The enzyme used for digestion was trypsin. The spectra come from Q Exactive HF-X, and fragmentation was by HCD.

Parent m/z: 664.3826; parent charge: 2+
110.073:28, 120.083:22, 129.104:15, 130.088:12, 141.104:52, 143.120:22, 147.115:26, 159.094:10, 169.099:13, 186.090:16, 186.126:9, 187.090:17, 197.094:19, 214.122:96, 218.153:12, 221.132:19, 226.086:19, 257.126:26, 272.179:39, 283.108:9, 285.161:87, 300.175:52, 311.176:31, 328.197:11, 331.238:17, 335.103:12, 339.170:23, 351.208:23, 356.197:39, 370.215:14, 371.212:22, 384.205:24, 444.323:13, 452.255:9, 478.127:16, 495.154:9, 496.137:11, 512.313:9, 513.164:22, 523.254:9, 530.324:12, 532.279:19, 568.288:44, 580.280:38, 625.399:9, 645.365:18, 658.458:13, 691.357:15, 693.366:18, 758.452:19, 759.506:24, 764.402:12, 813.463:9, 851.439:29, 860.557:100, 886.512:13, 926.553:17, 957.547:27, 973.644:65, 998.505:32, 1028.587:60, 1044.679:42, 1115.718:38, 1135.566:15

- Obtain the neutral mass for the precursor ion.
  A neutral mass of 1326.751 Da follows from (m/z − 1.00728) × 2.

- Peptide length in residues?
  12 residues in total.

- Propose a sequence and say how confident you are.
  LWAAQLINAAEK, secure, 99%

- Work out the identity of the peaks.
  y1-H2O 129.104, y1-NH3 130.088, y1 147.115, imm(W) 159.094, a2 272.179, b2 300.175, b3 371.212, y5 532.279, y6 645.365, y7 758.452, y8 886.512, y9 957.547, y10 1028.587
Likely also present: VNAAITTTLLLAK (2+), giving b2 214.122, y2 218.153, b3 285.161, y3 331.238, b4 356.197, y4 444.323, y6 658.458, y7 759.506, y8 860.557, y9 973.644, y10 1044.679, y11 1115.718